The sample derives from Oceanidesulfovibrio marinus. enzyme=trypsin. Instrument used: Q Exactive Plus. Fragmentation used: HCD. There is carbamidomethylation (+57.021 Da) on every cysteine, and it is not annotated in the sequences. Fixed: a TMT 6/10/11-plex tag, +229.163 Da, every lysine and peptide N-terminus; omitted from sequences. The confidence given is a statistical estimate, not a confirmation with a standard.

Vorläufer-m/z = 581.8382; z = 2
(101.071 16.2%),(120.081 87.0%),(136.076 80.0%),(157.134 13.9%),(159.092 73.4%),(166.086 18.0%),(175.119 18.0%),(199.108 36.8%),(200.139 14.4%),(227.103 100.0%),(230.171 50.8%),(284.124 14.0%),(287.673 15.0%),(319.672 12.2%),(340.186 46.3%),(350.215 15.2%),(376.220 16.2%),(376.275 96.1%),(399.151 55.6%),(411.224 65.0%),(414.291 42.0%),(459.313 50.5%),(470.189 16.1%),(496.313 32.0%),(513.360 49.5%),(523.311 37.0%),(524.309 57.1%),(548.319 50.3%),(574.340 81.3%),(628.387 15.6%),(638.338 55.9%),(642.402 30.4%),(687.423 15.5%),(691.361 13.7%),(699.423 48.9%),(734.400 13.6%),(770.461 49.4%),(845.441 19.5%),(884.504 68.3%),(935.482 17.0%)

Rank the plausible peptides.
1) AIVEGANLF (99%)

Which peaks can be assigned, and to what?
- y1, 166.086
- b2, 414.291
- b3, 513.360
- b4, 642.402
- b5, 699.423
- b6, 770.461
- b7, 884.504
- y8-NH3, 845.441
- Imm-F, 120.081
- tag ion, 230.171

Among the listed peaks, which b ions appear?
b2, b3, b4, b5, b6 and b7.